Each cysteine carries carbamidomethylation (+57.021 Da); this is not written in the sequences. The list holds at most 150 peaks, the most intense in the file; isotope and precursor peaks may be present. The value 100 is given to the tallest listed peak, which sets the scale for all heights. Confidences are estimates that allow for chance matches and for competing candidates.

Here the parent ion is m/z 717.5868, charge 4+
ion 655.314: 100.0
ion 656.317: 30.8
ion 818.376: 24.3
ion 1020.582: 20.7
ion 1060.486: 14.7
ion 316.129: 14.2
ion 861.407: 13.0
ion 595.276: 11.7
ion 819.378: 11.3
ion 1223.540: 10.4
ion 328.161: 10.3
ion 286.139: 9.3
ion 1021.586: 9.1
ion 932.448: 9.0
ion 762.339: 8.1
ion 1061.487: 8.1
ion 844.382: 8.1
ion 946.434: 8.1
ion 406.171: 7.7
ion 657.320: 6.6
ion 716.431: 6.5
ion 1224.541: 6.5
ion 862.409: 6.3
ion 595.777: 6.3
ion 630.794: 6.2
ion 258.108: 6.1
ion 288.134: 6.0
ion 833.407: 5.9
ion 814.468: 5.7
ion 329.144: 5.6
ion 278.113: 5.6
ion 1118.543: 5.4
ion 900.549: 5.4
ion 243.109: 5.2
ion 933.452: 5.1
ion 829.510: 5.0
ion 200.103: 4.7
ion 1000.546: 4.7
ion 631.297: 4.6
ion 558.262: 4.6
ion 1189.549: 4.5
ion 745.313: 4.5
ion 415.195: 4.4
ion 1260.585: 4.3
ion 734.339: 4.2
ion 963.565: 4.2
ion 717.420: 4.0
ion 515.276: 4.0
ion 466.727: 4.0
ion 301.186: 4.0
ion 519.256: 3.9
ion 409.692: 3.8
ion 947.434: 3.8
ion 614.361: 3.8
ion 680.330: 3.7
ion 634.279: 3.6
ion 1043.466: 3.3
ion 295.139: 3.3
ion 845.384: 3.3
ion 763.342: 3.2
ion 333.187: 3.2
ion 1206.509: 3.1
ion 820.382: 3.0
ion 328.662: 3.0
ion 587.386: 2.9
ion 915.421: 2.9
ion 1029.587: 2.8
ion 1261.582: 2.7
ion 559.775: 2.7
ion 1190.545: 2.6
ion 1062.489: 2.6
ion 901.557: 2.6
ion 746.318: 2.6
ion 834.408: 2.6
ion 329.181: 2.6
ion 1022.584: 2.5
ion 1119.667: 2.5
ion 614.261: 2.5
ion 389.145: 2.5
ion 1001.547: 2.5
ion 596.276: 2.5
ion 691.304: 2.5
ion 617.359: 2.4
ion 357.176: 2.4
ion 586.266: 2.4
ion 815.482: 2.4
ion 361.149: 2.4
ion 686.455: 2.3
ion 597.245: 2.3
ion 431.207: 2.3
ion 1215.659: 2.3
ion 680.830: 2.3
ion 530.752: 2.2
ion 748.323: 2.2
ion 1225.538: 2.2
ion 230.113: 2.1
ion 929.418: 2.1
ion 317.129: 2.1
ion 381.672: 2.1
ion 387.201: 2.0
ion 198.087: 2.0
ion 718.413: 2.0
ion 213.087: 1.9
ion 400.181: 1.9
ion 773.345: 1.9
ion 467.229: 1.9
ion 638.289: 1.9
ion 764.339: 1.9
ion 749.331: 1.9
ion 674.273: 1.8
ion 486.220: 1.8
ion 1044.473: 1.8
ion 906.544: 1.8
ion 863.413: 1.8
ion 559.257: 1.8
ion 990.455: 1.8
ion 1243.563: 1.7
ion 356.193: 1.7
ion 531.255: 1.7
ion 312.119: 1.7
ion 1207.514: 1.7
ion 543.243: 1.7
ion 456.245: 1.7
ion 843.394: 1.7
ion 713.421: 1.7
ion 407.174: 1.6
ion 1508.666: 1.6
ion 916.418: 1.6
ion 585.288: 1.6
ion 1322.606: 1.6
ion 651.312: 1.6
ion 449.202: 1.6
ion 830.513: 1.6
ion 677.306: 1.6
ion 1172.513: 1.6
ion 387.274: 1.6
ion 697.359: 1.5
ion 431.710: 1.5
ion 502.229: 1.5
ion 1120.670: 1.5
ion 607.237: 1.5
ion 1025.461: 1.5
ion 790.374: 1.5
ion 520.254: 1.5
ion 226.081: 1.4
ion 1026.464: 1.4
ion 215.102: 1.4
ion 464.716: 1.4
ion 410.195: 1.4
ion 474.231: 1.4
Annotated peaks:
y(7) 655.314
y(7)+i 656.317
y(8) 818.376
b(8) 861.407
y(8)+i 819.378
y(11) 1223.540
y(7)^2 328.161
AVD internal 286.139
b(9) 932.448
b(7) 762.339
b(8)-NH3 844.382
y(9) 946.434
YNQ internal 406.171
y(7)+2i 657.320
y(11)+i 1224.541
b(8)+i 862.409
QE internal 258.108
a(8) 833.407
AQE internal 329.144
NY internal 278.113
NQ internal 243.109
b(9)+i 933.452
AQ internal 200.103
y(6) 558.262
b(11) 1189.549
b(7)-NH3 745.313
b(12) 1260.585
a(7) 734.339
b(5) 519.256
y(8)^2 409.692
y(9)+i 947.434
b(6) 634.279
b(10)-NH3 1043.466
b(8)-NH3+i 845.384
b(7)+i 763.342
y(3) 333.187
y(11)-NH3 1206.509
y(8)+2i 820.382
y(7)^2+i 328.662
b(9)-NH3 915.421
b(12)+i 1261.582
b(11)+i 1190.545
b(7)-NH3+i 746.318
a(8)+i 834.408
AVDA internal 357.176
y(11)+2i 1225.538
GAT internal 230.113
y(4)-NH3 387.201
AQEA internal 400.181
y(7)-NH3 638.289
b(7)+2i 764.339
b(10)-NH3+i 1044.473
b(8)+2i 863.413
b(12)-NH3 1243.563
b(4) 356.193
y(11)-NH3+i 1207.514
b(8)-H2O 843.394
YNQ internal+i 407.174
y(14) 1508.666
b(9)-NH3+i 916.418
y(12) 1322.606
DAVY internal 449.202
b(11)-NH3 1172.513
b(5)-NH3 502.229
b(5)+i 520.254
N[Ammonia-loss]GA internal 226.081
VD internal 215.102
y(9)-H2O^2 464.716
y(8)^2+i 410.195
Best candidate: LAGNYDQVAQEAVDAVYNQYPN[Ammonia-loss]GATGR, probability 70% or something else, probability 30%

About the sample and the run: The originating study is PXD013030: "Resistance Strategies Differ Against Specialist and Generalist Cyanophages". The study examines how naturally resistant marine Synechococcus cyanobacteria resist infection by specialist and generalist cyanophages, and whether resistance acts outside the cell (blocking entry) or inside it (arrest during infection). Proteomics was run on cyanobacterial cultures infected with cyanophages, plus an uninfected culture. Experimental condition: organism: Synechococcus; treatment: uninfected. Digestion of the proteins employed trypsin. Data were collected with HCD fragmentation on Q Exactive.